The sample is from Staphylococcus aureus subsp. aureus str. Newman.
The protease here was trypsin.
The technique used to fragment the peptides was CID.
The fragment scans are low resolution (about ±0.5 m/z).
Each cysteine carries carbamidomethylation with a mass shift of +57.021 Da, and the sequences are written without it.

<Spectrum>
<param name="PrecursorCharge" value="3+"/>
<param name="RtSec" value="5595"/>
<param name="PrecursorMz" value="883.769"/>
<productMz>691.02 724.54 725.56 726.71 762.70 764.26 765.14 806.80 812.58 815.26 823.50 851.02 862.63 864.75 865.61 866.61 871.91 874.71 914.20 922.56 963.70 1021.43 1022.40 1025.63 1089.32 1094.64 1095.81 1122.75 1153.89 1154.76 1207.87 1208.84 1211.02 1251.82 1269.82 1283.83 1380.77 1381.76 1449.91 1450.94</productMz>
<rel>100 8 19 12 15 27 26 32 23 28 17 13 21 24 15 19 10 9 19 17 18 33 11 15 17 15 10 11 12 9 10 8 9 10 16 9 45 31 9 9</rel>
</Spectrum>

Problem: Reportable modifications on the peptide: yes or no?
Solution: Yes. What should be reported: a heavy SILAC label on K5 and a heavy SILAC label on K23.

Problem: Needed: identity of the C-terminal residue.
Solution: Lysine, K.

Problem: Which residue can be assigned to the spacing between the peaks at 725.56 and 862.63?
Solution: Observed difference: 137.07. Matching residue: histidine (H). Residue mass: 137.06.

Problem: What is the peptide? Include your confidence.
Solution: VDEEK[Label:13C(6)15N(2)]DVVVTFPEEYHAEELAGK[Label:13C(6)15N(2)]
Confidence in the match: very strong

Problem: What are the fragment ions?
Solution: 691.02 [y12^2], 724.54 [b6], 725.56 [y7], 815.26 [y14^2], 823.50 [b7], 851.02 [y22^3], 862.63 [y8], 864.75 [y15^2], 914.20 [y16^2], 922.56 [b8], 963.70 [y17^2], 1021.43 [y18^2], 1025.63 [y9], 1089.32 [y19^2], 1094.64 [a10], 1122.75 [b10], 1153.89 [y20^2], 1269.82 [b11], 1283.83 [y11], 1380.77 [y12], 1381.76 [y12 iso1]

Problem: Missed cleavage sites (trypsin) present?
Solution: There are none.